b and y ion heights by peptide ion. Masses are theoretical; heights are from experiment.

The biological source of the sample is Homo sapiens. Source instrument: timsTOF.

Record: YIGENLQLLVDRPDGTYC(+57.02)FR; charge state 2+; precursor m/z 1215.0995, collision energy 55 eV
690.346,74[b6] 803.350,94[y6] 1171.531,65[y9] 1258.668,100[b11] 1626.849,67[b14]

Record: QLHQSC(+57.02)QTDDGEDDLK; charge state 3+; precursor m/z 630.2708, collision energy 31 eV
297.653,65[b5²⁺] 379.209,74[b3] 396.175,100[y7²⁺] 490.251,29[y4] 492.222,57[b8²⁺]
504.212,65[y9²⁺] 594.299,72[b5] 619.293,85[y5] 676.315,89[y6] 754.330,36[b6]
791.342,50[y7] 882.389,32[b7] 906.369,65[y8] 1007.416,50[y9]

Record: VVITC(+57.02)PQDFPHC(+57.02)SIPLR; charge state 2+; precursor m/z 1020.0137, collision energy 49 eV
312.228,79[b3] 385.256,92[y3] 413.276,100[b4] 498.340,73[y4] 573.307,73[b5]
585.372,63[y5] 745.403,62[y6] 798.418,76[b7] 913.445,57[b8] 979.514,35[y8]
1060.513,95[b9] 1454.656,10[b12] 1466.721,59[y12] 1626.752,48[y13]

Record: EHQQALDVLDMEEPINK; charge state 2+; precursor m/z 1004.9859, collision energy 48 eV
267.109,74[b2] 395.167,40[b3] 471.293,100[y4] 594.263,35[b5] 975.445,33[y8]
1187.598,6[y10] 1280.594,32[b11]

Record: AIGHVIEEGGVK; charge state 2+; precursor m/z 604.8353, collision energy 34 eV
360.224,75[y4] 379.209,30[b4] 478.277,50[b5] 489.267,81[y5] 591.361,42[b6]
618.309,55[y6] 731.393,67[y7] 830.462,100[y8] 849.446,40[b8] 963.489,43[b10]
967.521,86[y9] 1024.542,54[y10] 1062.558,62[b11]

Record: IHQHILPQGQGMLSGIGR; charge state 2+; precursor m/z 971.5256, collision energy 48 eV
251.150,62[b2] 379.209,55[b3] 402.246,38[y4] 489.278,33[y5] 516.268,11[b4]
602.362,39[y6] 629.352,75[b5] 742.436,59[b6] 790.424,7[y8] 918.483,18[y9]
975.504,7[y10] 1200.615,100[y12] 1313.699,35[y13] 1426.783,21[y14] 1563.842,6[y15]

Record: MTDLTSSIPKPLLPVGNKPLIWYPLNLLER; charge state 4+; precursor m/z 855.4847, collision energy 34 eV
427.758,65[y7²⁺] 461.206,26[b4] 509.290,60[y8²⁺] 562.254,28[b5] 644.373,35[y5]
649.286,49[b6] 736.318,71[b7] 757.457,47[y6] 797.450,45[b15²⁺] 849.402,51[b8]
854.509,100[y7] 885.009,50[y14²⁺] 913.520,58[y15²⁺] 1011.580,45[y17²⁺] 1017.573,8[y8]
1068.122,41[y18²⁺] 1108.640,43[b21²⁺] 1397.771,15[b13]

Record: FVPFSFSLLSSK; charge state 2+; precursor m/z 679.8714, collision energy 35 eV
247.144,88[b2] 321.177,79[y3] 547.345,56[y5] 634.377,77[y6] 781.445,56[y7]
812.398,19[b7] 868.477,69[y8] 1015.546,100[y9] 1112.599,49[y10]

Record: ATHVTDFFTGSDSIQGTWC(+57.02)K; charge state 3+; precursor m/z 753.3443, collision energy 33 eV
307.143,54[y2] 310.151,33[b3] 390.179,61[y6²⁺] 409.219,36[b4] 493.223,53[y3]
510.267,42[b5] 510.743,66[b9²⁺] 539.254,56[b10²⁺] 594.270,37[y4] 619.777,58[y11²⁺]
625.294,55[b6] 640.283,100[b12²⁺] 651.292,77[y5] 670.301,14[y12²⁺] 772.362,60[b7]
779.350,52[y6] 874.883,53[y15²⁺] 883.405,31[b17²⁺] 892.435,29[y7] 919.431,43[b8]
925.407,35[y16²⁺] 976.445,7[b18²⁺] 979.467,28[y8] 1094.494,16[y9] 1181.526,36[y10]
1238.547,33[y11] 1339.595,17[y12]

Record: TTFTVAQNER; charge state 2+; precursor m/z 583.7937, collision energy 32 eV
418.204,42[y3] 451.219,66[b4] 546.263,58[y4] 617.300,97[y5] 621.324,75[b6]
716.369,81[y6] 817.416,100[y7] 964.485,60[y8]